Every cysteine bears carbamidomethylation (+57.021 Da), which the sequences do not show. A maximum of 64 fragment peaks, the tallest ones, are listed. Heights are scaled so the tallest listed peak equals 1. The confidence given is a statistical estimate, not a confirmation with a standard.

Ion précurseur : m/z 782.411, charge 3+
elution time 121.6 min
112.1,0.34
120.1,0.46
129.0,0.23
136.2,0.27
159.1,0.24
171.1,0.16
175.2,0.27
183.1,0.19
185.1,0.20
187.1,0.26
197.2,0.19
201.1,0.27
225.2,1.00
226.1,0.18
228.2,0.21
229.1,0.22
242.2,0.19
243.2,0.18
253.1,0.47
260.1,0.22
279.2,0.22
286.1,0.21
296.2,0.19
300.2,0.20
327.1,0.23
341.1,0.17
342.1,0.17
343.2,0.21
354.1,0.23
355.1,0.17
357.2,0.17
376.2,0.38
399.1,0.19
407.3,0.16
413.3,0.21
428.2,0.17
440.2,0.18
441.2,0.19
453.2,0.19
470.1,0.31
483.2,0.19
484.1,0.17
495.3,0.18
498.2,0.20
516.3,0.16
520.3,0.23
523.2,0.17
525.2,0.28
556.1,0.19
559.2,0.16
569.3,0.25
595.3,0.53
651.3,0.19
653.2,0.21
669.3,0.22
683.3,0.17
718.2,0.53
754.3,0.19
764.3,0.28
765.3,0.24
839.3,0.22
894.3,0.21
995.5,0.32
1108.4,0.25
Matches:
- [Delta:H(2)C(2)]-LIVEGDDAVAEVLTLWPHADR | highly likely
PTMs: an acetaldehyde adduct on the N-terminus
Theoretical neutral mass: 2344.2063 Da
Backbone bonds with an ion: 9 of 20
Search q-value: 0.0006
Neutral mass: 2344.211 Da
Peaks accounted for: y1 175.2 | y4 498.2 | y5 595.3 | y7 894.3 | y8 995.5 | y9 1108.4 | y11 2+ 669.3 | y12 3+ 470.1 | b2 253.1 | y3-H2O 343.2 | b5-H2O 520.3 | a1 112.1 | a2 225.2 | imm W 159.1

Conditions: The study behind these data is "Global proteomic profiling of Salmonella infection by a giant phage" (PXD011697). Taxonomy: Salmonella phage SPN3US. Experimental condition: material: cells; medium: M9CA medium with glucose. Enzyme: trypsin. The peptides were measured on Orbitrap Fusion Lumos. The fragment scans are low resolution (about ±0.5 m/z).